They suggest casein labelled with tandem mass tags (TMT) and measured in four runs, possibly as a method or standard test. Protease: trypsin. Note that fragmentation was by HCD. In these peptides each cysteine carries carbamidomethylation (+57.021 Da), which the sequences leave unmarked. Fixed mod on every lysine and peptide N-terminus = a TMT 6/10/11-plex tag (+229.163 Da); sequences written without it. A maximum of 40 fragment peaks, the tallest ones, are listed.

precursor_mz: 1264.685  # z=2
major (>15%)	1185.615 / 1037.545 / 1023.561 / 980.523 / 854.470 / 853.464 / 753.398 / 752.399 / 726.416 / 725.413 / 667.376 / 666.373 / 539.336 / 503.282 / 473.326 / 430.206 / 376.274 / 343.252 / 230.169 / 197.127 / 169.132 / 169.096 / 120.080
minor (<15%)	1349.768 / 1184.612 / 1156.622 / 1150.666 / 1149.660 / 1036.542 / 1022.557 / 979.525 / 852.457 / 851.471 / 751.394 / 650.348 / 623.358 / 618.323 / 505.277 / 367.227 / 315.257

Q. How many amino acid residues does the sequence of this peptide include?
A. A total of 17 residues.

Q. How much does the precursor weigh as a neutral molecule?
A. By the relation M = (m/z − 1.00728) × 2, M is 2527.355 Da.

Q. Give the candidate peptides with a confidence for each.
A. LCFTVQGFPTPVVQWYK (very high, 99%)

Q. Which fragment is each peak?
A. imm(F) 120.08, tag ion 230.17, a1 315.26, b1 343.25, y1 376.27, internal QGFP 430.21, b2 503.28, y2 539.34, b3 650.35, y3 725.41, b4 751.39, y4 853.46, y4 iso1 854.47